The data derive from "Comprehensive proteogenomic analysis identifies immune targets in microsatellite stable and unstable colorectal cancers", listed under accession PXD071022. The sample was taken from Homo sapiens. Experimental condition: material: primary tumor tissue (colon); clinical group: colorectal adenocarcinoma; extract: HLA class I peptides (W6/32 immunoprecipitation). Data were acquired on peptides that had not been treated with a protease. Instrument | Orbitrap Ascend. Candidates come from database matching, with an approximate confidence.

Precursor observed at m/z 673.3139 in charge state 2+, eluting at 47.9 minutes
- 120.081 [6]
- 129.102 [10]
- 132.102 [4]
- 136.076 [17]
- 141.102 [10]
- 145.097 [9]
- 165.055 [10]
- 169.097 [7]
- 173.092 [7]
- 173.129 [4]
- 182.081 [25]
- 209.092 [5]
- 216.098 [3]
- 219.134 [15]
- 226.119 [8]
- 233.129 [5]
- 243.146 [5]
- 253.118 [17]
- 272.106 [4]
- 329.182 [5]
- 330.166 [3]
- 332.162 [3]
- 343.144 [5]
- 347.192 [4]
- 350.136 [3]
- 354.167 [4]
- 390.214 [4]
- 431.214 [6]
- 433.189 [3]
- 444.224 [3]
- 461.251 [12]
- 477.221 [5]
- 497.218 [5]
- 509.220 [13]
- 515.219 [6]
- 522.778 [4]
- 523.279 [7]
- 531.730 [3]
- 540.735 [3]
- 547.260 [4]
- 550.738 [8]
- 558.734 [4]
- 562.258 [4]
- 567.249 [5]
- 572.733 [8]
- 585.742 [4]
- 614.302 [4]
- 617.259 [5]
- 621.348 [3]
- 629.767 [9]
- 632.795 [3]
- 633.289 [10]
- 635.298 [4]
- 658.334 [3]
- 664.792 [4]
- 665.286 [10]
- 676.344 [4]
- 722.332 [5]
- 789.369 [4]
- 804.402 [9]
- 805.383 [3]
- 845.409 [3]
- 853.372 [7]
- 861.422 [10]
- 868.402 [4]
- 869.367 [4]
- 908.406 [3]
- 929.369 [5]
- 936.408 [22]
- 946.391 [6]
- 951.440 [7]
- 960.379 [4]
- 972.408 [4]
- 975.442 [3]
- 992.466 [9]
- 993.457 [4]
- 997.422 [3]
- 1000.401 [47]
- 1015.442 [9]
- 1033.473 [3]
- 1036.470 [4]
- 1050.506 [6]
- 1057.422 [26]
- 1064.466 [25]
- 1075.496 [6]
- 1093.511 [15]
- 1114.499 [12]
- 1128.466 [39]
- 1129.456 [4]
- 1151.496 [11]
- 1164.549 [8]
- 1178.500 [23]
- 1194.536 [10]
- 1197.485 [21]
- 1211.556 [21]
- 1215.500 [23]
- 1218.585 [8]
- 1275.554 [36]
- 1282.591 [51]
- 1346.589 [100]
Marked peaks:
182.081  y1
253.118  y2
136.076  immonium Y
1093.511  b10
461.251  b4
861.422  b8
804.402  b7
992.466  b9
226.119  b2-NH3
1164.549  b11
1075.496  b10-H2O
120.081  immonium F
431.214  b8^2
243.146  b2
354.167  y3
390.214  b3
676.344  b6
547.260  b10^2
444.224  b4-NH3
975.442  b9-NH3
658.334  b6-H2O
Sequence: NKFASQQGMTAY
Match confidence: near certain
Also possible: none in contention
Source protein: Calponin-1 (CNN1, P51911) | Residues: 171-182 | Stretches of unproven order: N1-K2, S5-Q6